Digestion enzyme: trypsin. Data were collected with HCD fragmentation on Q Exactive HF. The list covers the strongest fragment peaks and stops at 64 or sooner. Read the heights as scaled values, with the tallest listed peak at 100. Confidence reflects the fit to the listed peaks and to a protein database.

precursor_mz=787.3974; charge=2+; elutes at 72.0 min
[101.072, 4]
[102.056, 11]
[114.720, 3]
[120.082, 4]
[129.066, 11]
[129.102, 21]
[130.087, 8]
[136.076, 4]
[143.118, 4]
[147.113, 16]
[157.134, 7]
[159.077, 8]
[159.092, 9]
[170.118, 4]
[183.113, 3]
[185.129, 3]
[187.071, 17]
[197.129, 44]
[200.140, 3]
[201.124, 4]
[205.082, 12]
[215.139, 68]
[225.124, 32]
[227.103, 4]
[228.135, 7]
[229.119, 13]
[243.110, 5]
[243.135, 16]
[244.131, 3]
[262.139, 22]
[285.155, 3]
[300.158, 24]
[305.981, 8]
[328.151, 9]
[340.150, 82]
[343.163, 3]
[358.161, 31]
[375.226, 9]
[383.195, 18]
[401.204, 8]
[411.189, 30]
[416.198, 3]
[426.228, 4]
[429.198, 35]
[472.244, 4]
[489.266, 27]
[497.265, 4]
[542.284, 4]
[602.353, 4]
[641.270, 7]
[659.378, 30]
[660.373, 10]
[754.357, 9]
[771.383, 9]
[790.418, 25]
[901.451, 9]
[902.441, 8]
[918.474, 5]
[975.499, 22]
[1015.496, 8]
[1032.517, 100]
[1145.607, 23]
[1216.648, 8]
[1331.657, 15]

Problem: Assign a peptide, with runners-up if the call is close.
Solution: EIDALGGQMGLNIDK (almost certain)

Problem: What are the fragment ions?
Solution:
| m/z | ion |
|---|---|
| 147.113 | y1 |
| 262.139 | y2 |
| 375.226 | y3 |
| 489.266 | y4 |
| 602.353 | y5 |
| 659.378 | y6 |
| 790.418 | y7 |
| 918.474 | y8 |
| 975.499 | y9 |
| 1032.517 | y10 |
| 1145.607 | y11 |
| 1216.648 | y12 |
| 1331.657 | y13 |
| 243.135 | b2 |
| 358.161 | b3 |
| 429.198 | b4 |
| 542.284 | b5 |
| 129.102 | y1-H2O |
| 130.087 | y1-NH3 |
| 244.131 | y2-H2O |
| 472.244 | y4-NH3 |
| 901.451 | y8-NH3 |
| 1015.496 | y10-NH3 |
| 225.124 | b2-H2O |
| 340.150 | b3-H2O |
| 411.189 | b4-H2O |
| 102.056 | a1 |
| 215.139 | a2 |
| 401.204 | a4 |
| 157.134 | int(AL-CO) |
| 159.077 | int(DA-CO) |
| 185.129 | int(AL) |
| 187.071 | int(DA) |
| 200.140 | int(LN-CO) |
| 201.124 | int(ID-CO) |
| 228.135 | int(LN) |
| 229.119 | int(ID) |
| 243.110 | int(GGQ) |
| 285.155 | int(GLN) |
| 300.158 | int(IDA) |
| 343.163 | int(NID) |
| 416.198 | int(MGLN) |
| 101.072 | imm. Q |

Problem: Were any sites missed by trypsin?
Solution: Count: 0.

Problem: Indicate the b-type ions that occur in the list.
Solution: b2, b3, b4 and b5.

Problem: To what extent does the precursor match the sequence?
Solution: The expected m/z is 787.3982, making the error -1.0 ppm.